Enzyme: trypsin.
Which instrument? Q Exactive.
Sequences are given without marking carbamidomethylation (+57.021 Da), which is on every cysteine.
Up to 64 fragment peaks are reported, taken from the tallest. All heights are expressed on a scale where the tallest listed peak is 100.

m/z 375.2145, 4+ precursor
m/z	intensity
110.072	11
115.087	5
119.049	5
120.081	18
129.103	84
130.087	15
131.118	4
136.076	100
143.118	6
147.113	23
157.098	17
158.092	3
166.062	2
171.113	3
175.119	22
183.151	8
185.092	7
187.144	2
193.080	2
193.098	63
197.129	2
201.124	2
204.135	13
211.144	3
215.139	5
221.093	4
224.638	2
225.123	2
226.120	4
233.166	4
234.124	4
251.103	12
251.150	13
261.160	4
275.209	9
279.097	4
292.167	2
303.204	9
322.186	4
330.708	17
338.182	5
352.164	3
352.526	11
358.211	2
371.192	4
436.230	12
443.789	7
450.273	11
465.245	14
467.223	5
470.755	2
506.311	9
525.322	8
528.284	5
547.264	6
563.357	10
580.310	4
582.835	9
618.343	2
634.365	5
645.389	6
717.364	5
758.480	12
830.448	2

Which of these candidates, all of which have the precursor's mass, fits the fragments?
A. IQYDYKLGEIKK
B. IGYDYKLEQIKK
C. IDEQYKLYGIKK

B
Matched b and y ions per candidate: 2 for A, 8 for B and 2 for C.

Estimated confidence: 99%
Peak annotations: [(136.076, "immonium Y"), (129.103, "y1-H2O"), (147.113, "y1"), (130.087, "y1-NH3"), (758.480, "y6"), (275.209, "y2"), (582.835, "y9++"), (525.322, "y8++"), (443.789, "y7++"), (547.264, "b9-NH3++"), (645.389, "y5"), (143.118, "a2"), (371.192, "int(LEQ)"), (171.113, "b2")]